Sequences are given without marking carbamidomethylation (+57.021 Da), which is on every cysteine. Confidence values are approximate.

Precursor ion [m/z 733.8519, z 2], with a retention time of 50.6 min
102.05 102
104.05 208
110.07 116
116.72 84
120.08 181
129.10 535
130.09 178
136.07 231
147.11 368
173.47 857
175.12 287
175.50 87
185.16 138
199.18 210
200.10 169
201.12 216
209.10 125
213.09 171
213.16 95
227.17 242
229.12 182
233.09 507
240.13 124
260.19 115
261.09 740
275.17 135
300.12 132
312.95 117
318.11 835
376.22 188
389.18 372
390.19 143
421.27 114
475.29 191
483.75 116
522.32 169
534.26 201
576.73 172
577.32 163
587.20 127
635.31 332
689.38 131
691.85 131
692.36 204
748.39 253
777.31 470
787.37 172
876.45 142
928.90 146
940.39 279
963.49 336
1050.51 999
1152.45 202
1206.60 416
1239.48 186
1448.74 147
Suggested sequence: MEGVSSQLTQMQK (0.99)
Molecular formula: C59H103N17O22S2 | Error: -0.9 ppm | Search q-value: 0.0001 | Order not shown by the fragments: M1-E2, Q10-M11
Ion assignments:
102.05 102 imm. E
104.05 208 imm. M
110.07 116 ?
116.72 84 ?
120.08 181 ?
129.10 535 y1-H2O
130.09 178 y1-NH3
136.07 231 ?
147.11 368 y1
173.47 857 ?
175.12 287 ?
175.50 87 ?
185.16 138 ?
199.18 210 ?
200.10 169 ?
201.12 216 ?
209.10 125 ?
213.09 171 ?
213.16 95 ?
227.17 242 ?
229.12 182 ?
233.09 507 a2
240.13 124 ?
260.19 115 ?
261.09 740 b2
275.17 135 y2
300.12 132 ?
312.95 117 ?
318.11 835 b3
376.22 188 ?
389.18 372 y3-NH3
390.19 143 ?
421.27 114 ?
475.29 191 ?
483.75 116 ?
522.32 169 ?
534.26 201 y4
576.73 172 ?
577.32 163 ?
587.20 127 ?
635.31 332 y5
689.38 131 ?
691.85 131 ?
692.36 204 ?
748.39 253 y6
777.31 470 ?
787.37 172 ?
876.45 142 y7
928.90 146 ?
940.39 279 ?
963.49 336 y8
1050.51 999 y9
1152.45 202 ?
1206.60 416 y11
1239.48 186 ?
1448.74 147 ?

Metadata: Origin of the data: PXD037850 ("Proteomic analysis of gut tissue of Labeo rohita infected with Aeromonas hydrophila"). The sample originates from Labeo rohita. Conditions of this sample: material: intestine tissue; treatment: vehicle (PBS injection); time: 48 hours post infection. Enzyme: trypsin. Acquired on Orbitrap Fusion with HCD.